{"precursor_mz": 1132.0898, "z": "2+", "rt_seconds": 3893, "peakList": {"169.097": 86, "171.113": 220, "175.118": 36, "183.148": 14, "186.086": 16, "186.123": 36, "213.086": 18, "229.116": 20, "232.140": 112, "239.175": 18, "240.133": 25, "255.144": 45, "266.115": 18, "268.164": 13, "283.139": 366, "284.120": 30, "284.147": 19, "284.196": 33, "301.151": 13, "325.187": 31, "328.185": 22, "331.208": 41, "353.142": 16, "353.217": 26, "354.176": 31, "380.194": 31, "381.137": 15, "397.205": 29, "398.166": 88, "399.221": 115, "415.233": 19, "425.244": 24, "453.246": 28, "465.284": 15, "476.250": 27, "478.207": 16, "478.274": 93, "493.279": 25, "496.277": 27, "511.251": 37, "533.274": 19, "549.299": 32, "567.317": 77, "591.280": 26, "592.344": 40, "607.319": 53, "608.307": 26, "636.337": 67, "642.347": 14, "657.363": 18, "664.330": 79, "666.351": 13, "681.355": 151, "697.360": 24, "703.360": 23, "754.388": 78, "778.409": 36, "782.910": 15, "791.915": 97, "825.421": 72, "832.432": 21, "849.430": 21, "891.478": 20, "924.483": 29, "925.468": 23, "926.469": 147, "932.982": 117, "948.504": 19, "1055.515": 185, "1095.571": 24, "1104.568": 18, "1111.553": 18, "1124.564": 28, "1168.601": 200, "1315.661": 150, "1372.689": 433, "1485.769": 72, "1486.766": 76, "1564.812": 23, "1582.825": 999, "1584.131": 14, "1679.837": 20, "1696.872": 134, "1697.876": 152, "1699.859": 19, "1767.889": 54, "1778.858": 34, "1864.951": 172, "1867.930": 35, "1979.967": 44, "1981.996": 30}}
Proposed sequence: AVLDPANPLGFLETAFEFVGR (firm, 99%)
Modifications: none
Elemental formula: C106H159N25O30
Calculated mass: 2262.1685 Da
Measured neutral mass: 2262.165 Da
Order not fixed by the main ion series: A1-V2
Peak assignments: y1+ (175.118); y2+ (232.140); y3+ (331.208); y4+ (478.274); y5+ (607.319); y6+ (754.388); y7+ (825.421); y8+ (926.469); y9+ (1055.515); y10+ (1168.601); y11+ (1315.661); y12+ (1372.689); y13+ (1485.769); y14+ (1582.825); y14++ (791.915); y15+ (1696.872); y16+ (1767.889); y17+ (1864.951); y17++ (932.982); y18+ (1979.967); b2+ (171.113); b3+ (284.196); b4+ (399.221); b5+ (496.277); b6+ (567.317); b7+ (681.355); b8+ (778.409); b9+ (891.478); b10+ (948.504); b11+ (1095.571); y14-H2O+ (1564.812); y14-H2O++ (782.910); y15-NH3+ (1679.837); b6-H2O+ (549.299); b7-NH3+ (664.330); internal-PA (169.097); internal-AN (186.086); internal-DP (213.086); internal-LD (229.116); internal-PLG (268.164); internal-PAN (283.139); internal-NPL (325.187); internal-VLD (328.185); internal-PANP (380.194); internal-LDPA (397.205); internal-DPAN (398.166); internal-PLGF (415.233); internal-PANPL (493.279); internal-PLGFLE (657.363); y13+ M+1 (1486.766); y15+ M+1 (1697.876)

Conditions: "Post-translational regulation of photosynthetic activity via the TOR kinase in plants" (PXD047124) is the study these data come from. Sample origin: Nicotiana benthamiana. Conditions of this sample: material: leaf; treatment: biotin labelling; time: 2 h; extract: streptavidin enrichment of biotinylated proteins. Proteolysis was carried out with trypsin. MS2 spectra: HCD, acquired on Q Exactive.